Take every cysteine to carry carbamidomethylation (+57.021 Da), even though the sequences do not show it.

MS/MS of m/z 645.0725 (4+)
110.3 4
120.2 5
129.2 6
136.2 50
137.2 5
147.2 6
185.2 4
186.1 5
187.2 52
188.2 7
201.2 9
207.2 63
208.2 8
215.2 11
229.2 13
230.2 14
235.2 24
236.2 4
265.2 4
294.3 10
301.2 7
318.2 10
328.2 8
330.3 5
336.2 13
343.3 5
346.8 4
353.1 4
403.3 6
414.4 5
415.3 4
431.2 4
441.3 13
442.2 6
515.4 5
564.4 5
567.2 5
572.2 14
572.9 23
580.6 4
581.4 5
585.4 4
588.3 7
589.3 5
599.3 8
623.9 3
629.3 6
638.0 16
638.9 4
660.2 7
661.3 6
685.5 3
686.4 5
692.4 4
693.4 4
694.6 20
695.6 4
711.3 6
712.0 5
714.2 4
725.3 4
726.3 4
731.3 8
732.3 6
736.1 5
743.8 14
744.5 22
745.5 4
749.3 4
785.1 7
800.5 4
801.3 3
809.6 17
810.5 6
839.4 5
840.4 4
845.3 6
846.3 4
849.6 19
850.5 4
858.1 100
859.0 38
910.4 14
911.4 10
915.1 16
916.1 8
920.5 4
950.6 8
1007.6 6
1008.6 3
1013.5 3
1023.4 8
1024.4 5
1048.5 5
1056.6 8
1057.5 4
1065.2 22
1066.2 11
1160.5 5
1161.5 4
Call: AYTIDNANPMVLNHLANHFFFK 0.99
Elemental formula: C120H173N31O31S; Source protein: Ctr9, isoform A (Ctr9, Q7K0X3); Residues: 261-282; Species: Drosophila melanogaster; Measured neutral mass: 2576.261 Da
Annotation: 858.1: y14(2+) | 207.2: a2 | 136.2: Imm-Y | 235.2: b2 | 1065.2: y18(2+) | 694.6: y11(2+) | 809.6: y13(2+) | 638.0: y10(2+) | 915.1: y15(2+) | 910.4: y7 | 743.8: y12(2+) | 441.3: y3 | 336.2: b3 | 911.4: y7 isotope | 318.2: b3-H2O | 294.3: y2 | 950.6: y16(2+) | 731.3: b7-H2O | 1023.4: y8 | 588.3: y4 | 147.2: y1 | 1007.6: y17(2+) | 839.4: y6 | 564.4: b5 | 1024.4: y8 isotope | 120.2: Imm-F | 725.3: y5 | 431.2: b4-H2O | 749.3: b7

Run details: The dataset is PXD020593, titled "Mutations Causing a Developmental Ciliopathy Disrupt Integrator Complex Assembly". The study covers Drosophila melanogaster and Homo sapiens. Peptides were generated by digestion with trypsin. The experiment used Orbitrap Fusion as its mass spectrometer. Expect fragment mass errors of up to 0.5 m/z.